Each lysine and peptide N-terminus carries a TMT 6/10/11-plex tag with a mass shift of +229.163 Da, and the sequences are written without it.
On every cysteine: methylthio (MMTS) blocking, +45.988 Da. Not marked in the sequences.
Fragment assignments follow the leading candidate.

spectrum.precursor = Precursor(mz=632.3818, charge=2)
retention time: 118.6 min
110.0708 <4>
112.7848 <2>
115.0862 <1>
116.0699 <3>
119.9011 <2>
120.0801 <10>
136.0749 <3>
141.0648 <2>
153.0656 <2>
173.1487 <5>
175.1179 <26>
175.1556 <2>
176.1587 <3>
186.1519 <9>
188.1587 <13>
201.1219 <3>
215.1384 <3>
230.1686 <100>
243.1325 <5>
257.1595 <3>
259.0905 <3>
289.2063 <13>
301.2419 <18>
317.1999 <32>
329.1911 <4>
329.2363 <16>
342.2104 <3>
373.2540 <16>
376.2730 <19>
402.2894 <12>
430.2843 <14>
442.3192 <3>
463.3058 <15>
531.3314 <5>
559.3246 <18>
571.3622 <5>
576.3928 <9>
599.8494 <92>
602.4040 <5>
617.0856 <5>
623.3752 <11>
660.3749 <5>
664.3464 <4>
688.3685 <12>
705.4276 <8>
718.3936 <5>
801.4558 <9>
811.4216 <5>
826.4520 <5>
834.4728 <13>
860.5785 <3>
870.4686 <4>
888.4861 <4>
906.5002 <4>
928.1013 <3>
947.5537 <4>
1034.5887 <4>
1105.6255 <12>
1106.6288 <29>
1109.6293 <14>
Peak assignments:
- tag ion, 230.1686
- a1, 289.2063
- b1, 317.1999
- y1, 376.2730
- a2, 402.2894
- b2, 430.2843
- y2, 463.3058
- a3, 531.3314
- b3, 559.3246
- y3, 576.3928
- precursor-H2O^2, 623.3752
- a4, 660.3749
- b4, 688.3685
- y4, 705.4276
- b5, 801.4558
- y5, 834.4728
- b6-H2O, 870.4686
- b6, 888.4861
- y6, 947.5537
Likeliest peptide: SLEELSK - confident, 99%
PTMs: only the fixed ones; Calculated mass: 1262.7488 Da; Mass error: +0.2 ppm; Share of listed intensity explained: 46%; Bonds covered: 6 of 6; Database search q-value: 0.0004; Residues whose order the peaks leave open: none

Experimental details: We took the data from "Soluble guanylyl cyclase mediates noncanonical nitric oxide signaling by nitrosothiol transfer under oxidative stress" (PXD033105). Species in the dataset: Mus musculus and Rattus norvegicus. The digest was prepared with trypsin. The mass spectrometer used for acquisition was Q Exactive HF.